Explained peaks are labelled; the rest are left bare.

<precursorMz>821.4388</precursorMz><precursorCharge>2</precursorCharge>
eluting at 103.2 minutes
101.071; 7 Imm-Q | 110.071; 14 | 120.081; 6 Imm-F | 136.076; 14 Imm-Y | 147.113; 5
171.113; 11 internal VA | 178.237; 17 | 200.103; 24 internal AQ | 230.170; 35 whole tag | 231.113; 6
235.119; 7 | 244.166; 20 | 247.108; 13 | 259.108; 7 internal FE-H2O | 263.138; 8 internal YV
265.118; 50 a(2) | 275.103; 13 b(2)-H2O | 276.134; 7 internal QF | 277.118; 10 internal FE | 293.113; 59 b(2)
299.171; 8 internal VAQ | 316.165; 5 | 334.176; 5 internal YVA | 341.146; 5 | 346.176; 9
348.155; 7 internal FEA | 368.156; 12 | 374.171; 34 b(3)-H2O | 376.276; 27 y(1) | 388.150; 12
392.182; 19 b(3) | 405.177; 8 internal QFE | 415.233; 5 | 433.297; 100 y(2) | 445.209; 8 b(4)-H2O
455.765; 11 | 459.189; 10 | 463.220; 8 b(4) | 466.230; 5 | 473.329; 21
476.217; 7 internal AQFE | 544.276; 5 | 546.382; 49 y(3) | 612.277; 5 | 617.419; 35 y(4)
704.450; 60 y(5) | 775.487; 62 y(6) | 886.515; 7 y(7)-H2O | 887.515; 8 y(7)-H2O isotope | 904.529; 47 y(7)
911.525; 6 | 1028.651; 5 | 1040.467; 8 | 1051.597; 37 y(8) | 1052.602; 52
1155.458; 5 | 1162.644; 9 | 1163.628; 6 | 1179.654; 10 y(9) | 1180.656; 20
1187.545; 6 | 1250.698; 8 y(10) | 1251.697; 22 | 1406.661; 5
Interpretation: EYVAQFEASALGK(+229.16)
Conf.: 99%
Mods: a TMT 6/10/11-plex tag on K13 | Chemical formula: C72[13C]4H117N16[15N]O23 | Cleavages seen: 11 of 12 | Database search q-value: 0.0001 | Protein: Apolipoprotein A-I (APOA1, A0ABI7YH13) | Residues: 101-113 | Protein's organism: Felis catus

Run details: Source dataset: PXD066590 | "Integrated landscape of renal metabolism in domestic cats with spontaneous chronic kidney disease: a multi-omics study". This sample is of Felis catus origin. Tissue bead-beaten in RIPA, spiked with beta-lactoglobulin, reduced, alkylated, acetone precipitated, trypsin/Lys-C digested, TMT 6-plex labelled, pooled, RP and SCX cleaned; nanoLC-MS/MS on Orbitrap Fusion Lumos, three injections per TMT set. The sample: material: kidney medulla. The peptides come from proteins digested with trypsin. Recorded on Orbitrap Fusion Lumos.